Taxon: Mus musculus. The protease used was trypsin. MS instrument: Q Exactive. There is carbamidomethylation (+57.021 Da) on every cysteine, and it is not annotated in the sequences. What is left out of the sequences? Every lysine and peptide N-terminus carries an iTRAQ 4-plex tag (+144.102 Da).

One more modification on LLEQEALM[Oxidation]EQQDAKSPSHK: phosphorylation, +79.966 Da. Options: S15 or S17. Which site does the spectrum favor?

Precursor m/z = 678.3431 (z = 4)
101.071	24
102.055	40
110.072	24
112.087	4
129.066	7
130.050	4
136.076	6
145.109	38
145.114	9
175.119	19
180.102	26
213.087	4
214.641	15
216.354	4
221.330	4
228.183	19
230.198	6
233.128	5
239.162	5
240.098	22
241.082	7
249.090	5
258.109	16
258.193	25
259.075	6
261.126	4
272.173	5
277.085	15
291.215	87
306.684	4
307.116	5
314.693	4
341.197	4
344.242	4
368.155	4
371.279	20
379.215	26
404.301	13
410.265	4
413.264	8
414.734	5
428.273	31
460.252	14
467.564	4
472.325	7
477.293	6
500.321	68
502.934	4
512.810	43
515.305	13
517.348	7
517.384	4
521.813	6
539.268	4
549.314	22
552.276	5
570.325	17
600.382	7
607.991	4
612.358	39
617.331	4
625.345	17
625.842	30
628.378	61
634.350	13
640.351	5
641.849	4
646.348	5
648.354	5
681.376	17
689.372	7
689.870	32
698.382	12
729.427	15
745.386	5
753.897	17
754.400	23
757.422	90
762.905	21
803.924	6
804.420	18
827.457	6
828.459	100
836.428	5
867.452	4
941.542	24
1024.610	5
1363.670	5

S15 fits y4^2 at 306.684, y3 at 515.305 and y4 at 612.358; the alternative, S17, fails to. The modification sits at S15, so the peptide is LLEQEALM[Oxidation]EQQDAKS[Phospho]PSHK.

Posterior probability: 99%
Assignments: 101.071: imm Q, 102.055: imm E, 110.072: imm H, 145.109: whole tag, 214.641: y2^2, 230.198: a1, 240.098: internal EQ-H2O, 249.090: internal M[Oxidation]E-CO, 258.109: internal EQ, 258.193: b1, 259.075: internal M[Oxidation]E-H2O, 261.126: internal LM[Oxidation], 277.085: internal M[Oxidation]E, 291.215: y1, 306.684: y4^2, 341.197: y5-H3PO4^2, 344.242: internal AK, 371.279: b2, 410.265: y2-H2O, 428.273: y2, 472.325: a3, 477.293: y6-H3PO4^2, 500.321: b3, 512.810: y7-H3PO4^2, 515.305: y3, 570.325: y8-H3PO4^2, 600.382: a4, 612.358: y4, 628.378: b4, 634.350: y9-H3PO4^2, 681.376: y5-H3PO4, 698.382: y10-H3PO4^2, 729.427: a5, 757.422: b5, 762.905: y11-H3PO4^2, 828.459: b6, 836.428: y12-H3PO4^2, 941.542: b7, 1024.610: y7-H3PO4